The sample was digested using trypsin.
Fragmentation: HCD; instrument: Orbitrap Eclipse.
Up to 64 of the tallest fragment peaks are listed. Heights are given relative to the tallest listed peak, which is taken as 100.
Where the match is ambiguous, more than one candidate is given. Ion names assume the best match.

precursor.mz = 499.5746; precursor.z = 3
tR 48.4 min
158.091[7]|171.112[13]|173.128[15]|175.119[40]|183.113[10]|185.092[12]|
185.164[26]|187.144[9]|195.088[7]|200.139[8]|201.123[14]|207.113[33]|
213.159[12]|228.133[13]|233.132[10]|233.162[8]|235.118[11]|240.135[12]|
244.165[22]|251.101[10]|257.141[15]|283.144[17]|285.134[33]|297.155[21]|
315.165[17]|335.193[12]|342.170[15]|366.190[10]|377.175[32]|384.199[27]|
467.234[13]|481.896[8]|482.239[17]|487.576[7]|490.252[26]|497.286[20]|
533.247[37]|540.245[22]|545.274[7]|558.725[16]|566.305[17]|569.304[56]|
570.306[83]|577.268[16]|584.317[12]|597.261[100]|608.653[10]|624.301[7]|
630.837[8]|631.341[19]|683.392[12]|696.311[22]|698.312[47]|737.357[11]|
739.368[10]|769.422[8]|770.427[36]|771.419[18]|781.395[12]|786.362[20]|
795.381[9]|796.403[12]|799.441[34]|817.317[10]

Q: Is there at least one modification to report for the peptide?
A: No.

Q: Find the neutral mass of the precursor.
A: The neutral mass is 1495.702 Da, from (m/z − 1.00728) × 3.

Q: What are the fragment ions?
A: 175.12 is y1 +R; 377.18 is y3 +SD; 540.25 is y4 +Y; 597.26 is y5 +G; 698.31 is y6 +T; 285.13 is b2 +HF; 384.20 is b3 +V; 497.29 is b4 +I; 584.32 is b5 +S; 158.09 is y1-NH3; 366.19 is b3-H2O; 566.31 is b5-H2O; 781.40 is b7-H2O; 257.14 is a2; 297.16 is internal-ISN-H2O; 315.17 is internal-ISN

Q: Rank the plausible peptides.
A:
1. HFVISNTTGYSDR, 99%

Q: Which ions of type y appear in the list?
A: y1, y3, y4, y5 and y6.

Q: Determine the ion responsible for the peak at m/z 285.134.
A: The ion b2 gives the peak at m/z 285.134; it corresponds to the first 2 residues (HF), charge 1+.

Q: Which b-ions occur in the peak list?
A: b2, b3, b4 and b5.